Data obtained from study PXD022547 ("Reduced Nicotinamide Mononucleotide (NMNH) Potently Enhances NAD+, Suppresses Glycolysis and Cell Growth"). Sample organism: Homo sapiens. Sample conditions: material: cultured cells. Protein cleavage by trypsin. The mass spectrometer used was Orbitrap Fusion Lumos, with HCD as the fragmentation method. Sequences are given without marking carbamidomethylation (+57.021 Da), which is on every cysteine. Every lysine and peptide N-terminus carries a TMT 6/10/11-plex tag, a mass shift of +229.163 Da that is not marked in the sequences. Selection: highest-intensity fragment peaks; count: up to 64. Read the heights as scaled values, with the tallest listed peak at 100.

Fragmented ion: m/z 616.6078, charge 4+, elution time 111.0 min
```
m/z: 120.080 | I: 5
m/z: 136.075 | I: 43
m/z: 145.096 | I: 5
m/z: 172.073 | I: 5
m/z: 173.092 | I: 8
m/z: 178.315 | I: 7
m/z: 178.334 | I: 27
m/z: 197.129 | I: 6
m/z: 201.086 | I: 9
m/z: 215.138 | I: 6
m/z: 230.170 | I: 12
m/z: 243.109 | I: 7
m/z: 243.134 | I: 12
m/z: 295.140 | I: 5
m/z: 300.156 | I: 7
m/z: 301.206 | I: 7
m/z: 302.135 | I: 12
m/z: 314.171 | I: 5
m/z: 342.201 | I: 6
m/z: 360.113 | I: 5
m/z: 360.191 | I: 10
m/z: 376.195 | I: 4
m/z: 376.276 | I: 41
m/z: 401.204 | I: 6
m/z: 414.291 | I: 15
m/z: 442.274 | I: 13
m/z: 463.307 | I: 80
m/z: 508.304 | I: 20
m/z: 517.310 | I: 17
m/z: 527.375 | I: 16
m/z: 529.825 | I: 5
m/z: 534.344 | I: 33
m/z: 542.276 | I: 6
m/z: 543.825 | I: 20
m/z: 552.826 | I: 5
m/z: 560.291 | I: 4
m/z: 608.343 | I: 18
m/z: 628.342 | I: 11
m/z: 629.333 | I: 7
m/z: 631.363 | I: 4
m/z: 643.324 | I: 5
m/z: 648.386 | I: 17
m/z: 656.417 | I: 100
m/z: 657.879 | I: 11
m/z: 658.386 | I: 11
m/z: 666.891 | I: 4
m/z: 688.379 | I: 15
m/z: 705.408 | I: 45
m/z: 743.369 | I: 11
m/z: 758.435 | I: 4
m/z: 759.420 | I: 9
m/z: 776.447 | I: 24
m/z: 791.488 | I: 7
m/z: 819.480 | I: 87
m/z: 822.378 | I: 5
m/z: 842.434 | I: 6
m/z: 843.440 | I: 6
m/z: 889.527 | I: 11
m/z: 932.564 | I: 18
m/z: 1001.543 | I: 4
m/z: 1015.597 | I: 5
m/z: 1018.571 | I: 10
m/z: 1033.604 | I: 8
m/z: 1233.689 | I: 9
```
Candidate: AILEYLTAEVLELAGNASK
Estimated probability: 99%
Modifications: only the fixed ones | Molecular formula: C106[13C]8H189N23[15N]2O34 | Matched intensity: 74% | Backbone bonds with an ion: 16 of 18 | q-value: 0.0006 | Observed mass: 2462.402 Da | Termini: one end was not made by the enzyme | Stretches of unproven order: A8-E9, V10-L11
Explained peaks:
376.276: y1
463.307: y2
534.344: y3
648.386: y4
705.408: y5
776.447: y6
889.527: y7
1018.571: y8
301.206: b1
414.291: b2
527.375: b3
656.417: b4
819.480: b5
932.564: b6
1033.604: b7
1233.689: b9
631.363: y4-NH3
688.379: y5-NH3
758.435: y6-H2O
759.420: y6-NH3
1001.543: y8-NH3
1015.597: b7-H2O
791.488: a5
145.096: internal TA-CO
172.073: internal GN
173.092: internal TA
197.129: internal LT-H2O
201.086: internal AE
215.138: internal LT
243.109: internal AGN
243.134: internal LE
300.156: internal AEV
302.135: internal TAE
314.171: internal ELA
342.201: internal EVL
401.204: internal TAEV
136.075: imm. Y
230.170: whole tag